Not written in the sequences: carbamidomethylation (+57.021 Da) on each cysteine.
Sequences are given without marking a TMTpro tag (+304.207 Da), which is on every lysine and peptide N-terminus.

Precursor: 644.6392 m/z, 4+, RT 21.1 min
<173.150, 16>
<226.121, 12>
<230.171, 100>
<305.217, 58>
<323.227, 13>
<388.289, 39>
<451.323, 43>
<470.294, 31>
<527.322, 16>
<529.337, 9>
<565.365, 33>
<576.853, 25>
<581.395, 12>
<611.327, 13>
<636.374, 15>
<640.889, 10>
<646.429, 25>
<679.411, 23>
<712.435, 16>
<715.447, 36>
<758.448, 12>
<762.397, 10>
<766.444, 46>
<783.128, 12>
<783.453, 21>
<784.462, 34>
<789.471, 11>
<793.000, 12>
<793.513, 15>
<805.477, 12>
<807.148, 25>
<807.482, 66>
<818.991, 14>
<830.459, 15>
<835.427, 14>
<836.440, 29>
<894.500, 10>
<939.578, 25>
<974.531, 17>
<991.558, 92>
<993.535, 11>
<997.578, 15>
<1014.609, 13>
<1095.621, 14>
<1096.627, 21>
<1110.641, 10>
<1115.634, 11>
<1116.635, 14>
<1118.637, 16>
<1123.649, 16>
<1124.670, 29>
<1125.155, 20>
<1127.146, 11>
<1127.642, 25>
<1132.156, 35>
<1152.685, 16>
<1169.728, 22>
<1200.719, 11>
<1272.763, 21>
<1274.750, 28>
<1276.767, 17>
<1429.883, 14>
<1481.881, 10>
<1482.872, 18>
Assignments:
  451.323 y1 +K
  565.365 y2 +N
  679.411 y3 +N
  766.444 y4 +S
  894.500 y5 +Q
  991.558 y6 +P
  712.435 y7 2+ +K
  818.991 y10 2+ +GGV
  939.578 b3 +KSD
  470.294 b3 2+
  527.322 b5 2+ +GG
  1152.685 b6 +V
  576.853 b6 2+
  793.000 b7 2+ +K
  974.531 y6-NH3
  997.578 b11-NH3 2+
  646.429 internal GGVK
  305.217 tag ion
Proposed peptide: KSDGGVKPQSNNK - very high, 99%
Theoretical neutral mass: 2574.5236 Da; Precursor error: +1.6 ppm; Intensity explained: 35%; Cleavages seen: 9 of 12; Precursor neutral mass: 2574.528 Da; Residues the ladder does not order: K1-D3

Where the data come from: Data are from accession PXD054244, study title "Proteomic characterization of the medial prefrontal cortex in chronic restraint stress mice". The sample was obtained from Mus musculus. Sample details: material: medial prefrontal cortex. The proteins had been digested by trypsin. MS/MS acquired on Orbitrap Fusion Lumos.